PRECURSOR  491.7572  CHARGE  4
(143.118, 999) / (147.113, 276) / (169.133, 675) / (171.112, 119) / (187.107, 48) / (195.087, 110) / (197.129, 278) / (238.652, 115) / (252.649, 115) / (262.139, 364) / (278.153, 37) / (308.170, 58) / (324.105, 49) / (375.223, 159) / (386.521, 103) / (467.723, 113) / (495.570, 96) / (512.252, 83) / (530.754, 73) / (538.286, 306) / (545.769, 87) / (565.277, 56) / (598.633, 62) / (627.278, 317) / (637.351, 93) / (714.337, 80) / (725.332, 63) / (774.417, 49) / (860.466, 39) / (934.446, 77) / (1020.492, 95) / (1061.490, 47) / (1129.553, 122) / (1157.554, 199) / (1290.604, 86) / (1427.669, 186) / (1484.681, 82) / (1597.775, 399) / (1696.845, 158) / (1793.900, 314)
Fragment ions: 147.113 (y1), 262.139 (y2), 375.223 (y3), 538.286 (y4), 637.351 (y5), 774.417 (y6), 934.446 (y7), 467.723 (y7^2), 545.769 (y9^2), 1290.604 (y11), 1427.669 (y12), 714.337 (y12^2), 1484.681 (y13), 495.570 (y13^3), 1597.775 (y14), 1696.845 (y15), 1793.900 (y16), 598.633 (y16^3), 171.112 (b2), 143.118 (a2), 169.133 (internal-PV-28), 195.087 (internal-GH), 197.129 (internal-PV), 308.170 (internal-LGH)
Candidates, best first:
- GIPVLGHAEGVC[Carbamidomethyl]HVYIDK (confidence 99%)
Mods: carbamidomethylation on C12; Chemical formula: C88H138N24O25S; Precursor mass error: +0.6 ppm; Cleavages seen: 14 of 17; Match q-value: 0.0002; Organism: Caenorhabditis elegans; Order taken from the database: G1-I2, A8-E9, G10-V11

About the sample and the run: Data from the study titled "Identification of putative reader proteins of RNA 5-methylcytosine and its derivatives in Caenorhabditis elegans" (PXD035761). The sample originates from Caenorhabditis elegans. Recorded for this sample: material: whole worm lysate, RNA bait pulldown; time: gravid adult; medium: NGM plates with E. coli HB101. The protein sample was treated with trypsin for digestion. Instrument of acquisition: Q Exactive. Fragment peaks have been charge-reduced to 1+ wherever their charge could be determined.